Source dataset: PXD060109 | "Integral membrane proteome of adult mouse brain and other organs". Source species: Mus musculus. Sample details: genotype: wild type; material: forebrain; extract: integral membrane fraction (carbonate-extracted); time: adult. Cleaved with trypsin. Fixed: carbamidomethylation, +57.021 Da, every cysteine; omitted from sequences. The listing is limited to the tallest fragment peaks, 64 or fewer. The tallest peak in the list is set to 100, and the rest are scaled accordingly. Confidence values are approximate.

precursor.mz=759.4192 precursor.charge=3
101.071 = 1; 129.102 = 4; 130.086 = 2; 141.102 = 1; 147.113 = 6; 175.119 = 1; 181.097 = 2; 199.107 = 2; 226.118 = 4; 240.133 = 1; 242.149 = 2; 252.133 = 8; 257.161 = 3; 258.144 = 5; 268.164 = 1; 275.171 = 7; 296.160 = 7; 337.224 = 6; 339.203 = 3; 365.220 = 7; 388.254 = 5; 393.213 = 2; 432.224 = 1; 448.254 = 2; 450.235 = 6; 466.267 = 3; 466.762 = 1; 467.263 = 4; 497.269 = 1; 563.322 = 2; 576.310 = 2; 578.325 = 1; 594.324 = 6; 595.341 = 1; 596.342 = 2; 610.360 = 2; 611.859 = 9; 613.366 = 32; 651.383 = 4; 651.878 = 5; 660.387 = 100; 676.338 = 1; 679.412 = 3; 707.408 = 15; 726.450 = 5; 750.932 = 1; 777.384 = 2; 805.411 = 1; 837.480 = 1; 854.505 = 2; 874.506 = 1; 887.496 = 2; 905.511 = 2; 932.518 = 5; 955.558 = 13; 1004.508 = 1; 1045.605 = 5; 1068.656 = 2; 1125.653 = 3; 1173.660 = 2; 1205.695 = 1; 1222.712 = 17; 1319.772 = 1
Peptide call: LHNPVVLTPTTVQVTWTVDR
Posterior probability: 0.90
PTMs: none | Formula: C103H166N28O30 | Error: +1.5 ppm | Matched intensity: 32% | Bond coverage: 7 of 19 | Protein: Roundabout homolog 2 (Robo2, Q7TPD3) | Protein positions: 645-664 | Protein's organism: Mus musculus | Measured neutral mass: 2275.236 Da | Order taken from the database: L1-V6, L7-T8, P9-T11, Q13-V14, W16-D19
Ions assigned: 101.071 (Q immonium), 175.119 (y1+), 578.325 (b11-H2O++), 660.387 (b6+), 676.338 (y5+), 777.384 (y6+), 874.506 (b8+), 1004.508 (y8+), 1173.660 (b11+)